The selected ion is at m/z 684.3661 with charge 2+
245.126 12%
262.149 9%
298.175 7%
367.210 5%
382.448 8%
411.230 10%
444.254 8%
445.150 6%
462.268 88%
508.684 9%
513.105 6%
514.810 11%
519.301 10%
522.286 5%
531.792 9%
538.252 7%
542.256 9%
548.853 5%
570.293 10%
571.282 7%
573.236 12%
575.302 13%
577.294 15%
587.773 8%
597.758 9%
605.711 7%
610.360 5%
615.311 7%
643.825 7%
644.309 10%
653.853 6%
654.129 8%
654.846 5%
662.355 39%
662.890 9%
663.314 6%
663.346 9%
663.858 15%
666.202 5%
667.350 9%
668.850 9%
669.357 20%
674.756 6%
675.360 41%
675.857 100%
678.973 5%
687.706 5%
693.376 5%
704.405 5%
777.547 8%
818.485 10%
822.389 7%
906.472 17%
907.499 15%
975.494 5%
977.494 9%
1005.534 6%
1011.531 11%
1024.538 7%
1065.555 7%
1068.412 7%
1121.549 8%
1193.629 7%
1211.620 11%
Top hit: RVTAYTVDVTSR - firm
Formula: C58H98N18O20
Calculated mass: 1366.7205 Da
Error: -2.1 ppm
Bonds covered: 6 of 11
Order not shown by the fragments: V2-V7
Matched peaks: 262.149: y2+, 462.268: y4+, 577.294: y5+, 1211.620: y11+, 906.472: b8+, 1005.534: b9+, 1193.629: b11+, 245.126: y2-NH3+, 444.254: y4-H2O+, 411.230: b4-NH3+, 675.360: parent-H2O++, 675.857: parent-NH3++

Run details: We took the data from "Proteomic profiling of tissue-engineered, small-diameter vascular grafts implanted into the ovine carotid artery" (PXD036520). Species sampled: Ovis aries. Proteomic profiling of biodegradable small-diameter tissue-engineered vascular grafts explanted from the sheep carotid artery after long-term implantation, to find molecular signatures of graft remodelling or failure. Grafts are compared with intact contralateral carotid arteries from the same animals. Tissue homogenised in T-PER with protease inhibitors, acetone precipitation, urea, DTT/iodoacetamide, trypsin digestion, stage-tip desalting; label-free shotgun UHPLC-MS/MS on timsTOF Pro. Proteolytic enzyme: trypsin. MS instrument: timsTOF Pro.